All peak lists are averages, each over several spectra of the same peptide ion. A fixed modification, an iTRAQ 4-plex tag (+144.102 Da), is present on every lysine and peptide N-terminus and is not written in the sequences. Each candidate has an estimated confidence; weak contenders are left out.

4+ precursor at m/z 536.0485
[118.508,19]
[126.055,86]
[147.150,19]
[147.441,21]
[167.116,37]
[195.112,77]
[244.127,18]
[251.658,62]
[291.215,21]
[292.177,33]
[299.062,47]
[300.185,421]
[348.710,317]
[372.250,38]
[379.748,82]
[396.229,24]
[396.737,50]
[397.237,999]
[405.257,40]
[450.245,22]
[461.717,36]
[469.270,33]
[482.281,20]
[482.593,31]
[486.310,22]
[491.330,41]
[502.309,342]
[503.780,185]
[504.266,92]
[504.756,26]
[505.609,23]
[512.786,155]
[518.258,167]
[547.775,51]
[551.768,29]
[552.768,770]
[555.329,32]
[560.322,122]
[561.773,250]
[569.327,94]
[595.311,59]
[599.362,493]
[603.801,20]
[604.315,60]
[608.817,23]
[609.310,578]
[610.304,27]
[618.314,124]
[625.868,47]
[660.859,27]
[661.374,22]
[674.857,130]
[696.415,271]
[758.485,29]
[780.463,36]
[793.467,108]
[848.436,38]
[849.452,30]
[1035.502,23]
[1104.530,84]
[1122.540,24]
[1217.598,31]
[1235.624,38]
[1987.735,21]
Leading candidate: ARPTS[+79.9663]AGGLSLLPPPPGGK
Confidence: 0.80
Alternative assignments: ARPT[+79.9663]SAGGLSLLPPPPGGK (prob. 0.20)
Too few site-determining ions to place the modification firmly.
Protein: Adaptin ear-binding coat-associated protein 2 (Necap2, Q9D1J1)
Residues: 177-195
Protein's organism: Mus musculus
What each peak is under the best match: 167.116 (PP-CO internal), 195.112 (PP internal), 251.658 (y4++), 291.215 (y1), 300.185 (y5++), 348.710 (y6++), 372.250 (b2), 397.237 (y7++), 405.257 (y3), 461.717 (b8++), 469.270 (b9-H3PO4++), 502.309 (y4), 512.786 (b10-H3PO4++), 518.258 (b9++), 552.768 (b10-H2O++), 561.773 (b10++), 569.327 (b11-H3PO4++), 599.362 (y5), 609.310 (b11-H2O++), 618.314 (b11++), 625.868 (b12-H3PO4++), 674.857 (b12++), 696.415 (y6), 793.467 (y7), 1035.502 (b9), 1104.530 (b10-H2O), 1122.540 (b10), 1235.624 (b11)

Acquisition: The sample under study is from Mus musculus. Spectra were acquired by HCD fragmentation.